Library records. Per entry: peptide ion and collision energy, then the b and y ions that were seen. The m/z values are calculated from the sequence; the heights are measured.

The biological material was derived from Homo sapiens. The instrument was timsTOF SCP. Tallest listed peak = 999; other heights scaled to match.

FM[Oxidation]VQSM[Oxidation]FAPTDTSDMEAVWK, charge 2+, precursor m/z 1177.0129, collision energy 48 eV
333.19 875 y2
394.18 590 b3
432.26 866 y3
503.30 761 y4
522.24 999 b4
609.27 790 b5
756.31 438 b6
763.38 400 y6
903.37 761 b7
974.41 390 b8
1172.51 666 b10
1379.61 476 y12

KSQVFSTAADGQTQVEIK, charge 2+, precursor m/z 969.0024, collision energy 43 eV
344.19 814 b3
389.24 910 y3
443.26 725 b4
488.31 588 y4
590.33 999 b5
616.37 765 y5
677.36 330 b6
717.41 620 y6
778.41 580 b7
849.45 693 b8
902.49 516 y8
920.48 306 b9
1017.52 532 y9
1035.51 612 b10
1159.60 572 y11
1347.68 564 y13
1494.74 395 y14

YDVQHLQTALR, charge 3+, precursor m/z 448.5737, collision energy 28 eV
359.24 802 y3
460.29 174 y4
483.78 999 y8²⁺
588.35 348 y5
701.43 628 y6
838.49 605 y7
966.55 507 y8

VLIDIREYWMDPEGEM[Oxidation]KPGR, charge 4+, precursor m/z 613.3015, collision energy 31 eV
302.67 981 y5²⁺
329.19 530 y3
420.25 203 b7²⁺
508.75 495 y9²⁺
566.26 999 y10²⁺
604.32 371 y5
631.78 911 y11²⁺
733.37 858 y6
790.39 495 y7
1131.51 416 y10

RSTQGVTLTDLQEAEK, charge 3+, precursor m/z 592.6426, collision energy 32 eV
265.64 82 b5²⁺
347.19 378 y3
473.25 209 b4
476.24 434 y4
530.27 495 b5
530.28 387 b10²⁺
604.29 374 y5
629.34 382 b6
717.38 495 y6
730.38 999 b7
832.40 387 y7
843.47 334 b8
933.45 378 y8
1046.54 48 y9
1147.58 209 y10

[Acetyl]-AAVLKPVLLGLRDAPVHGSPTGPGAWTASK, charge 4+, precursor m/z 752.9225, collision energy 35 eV
406.23 581 y4
536.77 705 y11²⁺
817.42 410 y8
828.51 999 b16²⁺
874.44 438 y9
1072.54 267 y11
1159.57 630 y12

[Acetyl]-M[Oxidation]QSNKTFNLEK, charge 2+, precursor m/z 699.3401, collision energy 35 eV
276.16 999 y2
389.24 886 y3
405.14 582 b3
503.28 622 y4
650.35 609 y5
748.33 675 b6
751.40 536 y6
879.49 251 y7
895.40 728 b7

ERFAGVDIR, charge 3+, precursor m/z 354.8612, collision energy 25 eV
286.15 542 b2
403.23 77 y3
433.22 551 b3
502.30 964 y4
561.28 999 b5

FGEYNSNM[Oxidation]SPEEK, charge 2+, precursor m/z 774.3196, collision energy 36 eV
334.14 305 b3
405.20 547 y3
497.20 331 b4
502.25 999 y4
589.28 510 y5
611.25 505 b5
698.28 252 b6
736.32 326 y6
812.32 342 b7
850.36 294 y7
937.39 447 y8
959.36 268 b8
1046.39 168 b9
1051.44 179 y9
1214.50 426 y10

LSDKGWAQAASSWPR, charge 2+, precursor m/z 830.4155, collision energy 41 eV
316.15 999 b3
444.25 725 b4
458.25 654 y3
632.32 404 y5
902.45 666 y8
1344.68 678 y12

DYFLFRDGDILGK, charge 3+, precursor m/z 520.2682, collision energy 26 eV
279.10 360 b2
317.22 244 y3
426.17 348 b3
430.30 633 y4
437.24 279 y8²⁺
510.78 503 y9²⁺
539.25 160 b4
567.32 731 y10²⁺
602.35 190 y6
640.85 999 y11²⁺
717.38 119 y7
722.39 197 y12²⁺
1020.55 135 y9

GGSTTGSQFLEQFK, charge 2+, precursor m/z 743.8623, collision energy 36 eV
294.18 542 y2
303.13 227 b4
404.18 285 b5
422.24 991 y3
461.20 119 b6
548.23 130 b7
551.28 999 y4
664.37 622 y5
676.29 102 b8
811.43 858 y6
823.36 155 b9
936.44 227 b10
939.49 351 y7
1026.53 399 y8
1065.48 263 b11
1083.55 875 y9
1184.59 177 y10
1193.54 158 b12
1285.64 174 y11

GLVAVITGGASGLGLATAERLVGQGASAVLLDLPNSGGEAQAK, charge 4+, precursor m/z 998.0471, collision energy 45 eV
341.22 607 b4
346.21 749 y3
440.29 661 b5
479.73 911 y10²⁺
553.37 479 b6
650.33 999 y13²⁺
654.42 702 b7
660.33 364 y7
747.36 472 y8
839.50 182 b10
861.41 614 y9
958.46 513 y10
1096.64 641 b13
1125.13 722 b25²⁺
1186.57 513 y12
1266.74 405 b15

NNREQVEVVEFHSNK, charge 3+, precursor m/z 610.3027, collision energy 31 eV
229.09 270 b2
321.65 96 b5²⁺
348.19 284 y3
371.19 306 b6²⁺
381.18 519 y6²⁺
385.19 228 b3
430.72 533 y7²⁺
435.71 594 b7²⁺
480.25 331 y8²⁺
485.24 640 b8²⁺
485.25 405 y4
514.24 341 b4
534.78 725 b9²⁺
632.32 999 y5
642.30 476 b5
741.36 380 b12²⁺
741.36 370 b6
761.36 373 y6
800.91 331 y13²⁺
841.90 263 b14²⁺
857.93 512 y14²⁺
860.43 299 y7
870.41 451 b7
959.49 210 y8
969.47 331 b8
1068.54 210 b9
1088.54 39 y9
1187.61 284 y10
1197.59 32 b10